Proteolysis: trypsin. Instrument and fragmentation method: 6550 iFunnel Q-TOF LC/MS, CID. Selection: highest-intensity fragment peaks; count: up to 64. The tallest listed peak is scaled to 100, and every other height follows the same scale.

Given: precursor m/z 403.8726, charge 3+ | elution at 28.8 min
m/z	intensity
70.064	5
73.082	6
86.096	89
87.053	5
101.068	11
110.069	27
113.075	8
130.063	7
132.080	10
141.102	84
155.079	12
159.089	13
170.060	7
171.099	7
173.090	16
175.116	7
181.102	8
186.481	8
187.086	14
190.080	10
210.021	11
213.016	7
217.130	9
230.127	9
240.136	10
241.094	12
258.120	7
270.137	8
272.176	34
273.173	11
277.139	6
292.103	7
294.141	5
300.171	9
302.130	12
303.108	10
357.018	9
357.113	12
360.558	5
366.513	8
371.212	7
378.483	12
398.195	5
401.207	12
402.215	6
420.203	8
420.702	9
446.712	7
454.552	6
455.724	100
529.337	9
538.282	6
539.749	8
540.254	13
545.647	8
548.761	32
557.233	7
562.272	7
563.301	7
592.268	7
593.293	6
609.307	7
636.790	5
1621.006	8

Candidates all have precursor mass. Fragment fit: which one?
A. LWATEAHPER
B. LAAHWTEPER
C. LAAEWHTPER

A
Counting the matched b and y ions gives 9 for A, 3 for B and 3 for C.

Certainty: 99%
Explained peaks:
70.064	imm. P
86.096	imm. L/I
110.069	imm. H
159.089	imm. W
175.116	y1
272.176	a2
300.171	b2
371.212	b3
398.195	precursor-NH3^3+
401.207	y3
420.203	y7^2+
420.702	y7^2+ 13C
446.712	y8-H2O^2+
455.724	y8^2+
538.282	y4
539.749	y9-H2O^2+
540.254	y9-NH3^2+
548.761	y9^2+
609.307	y5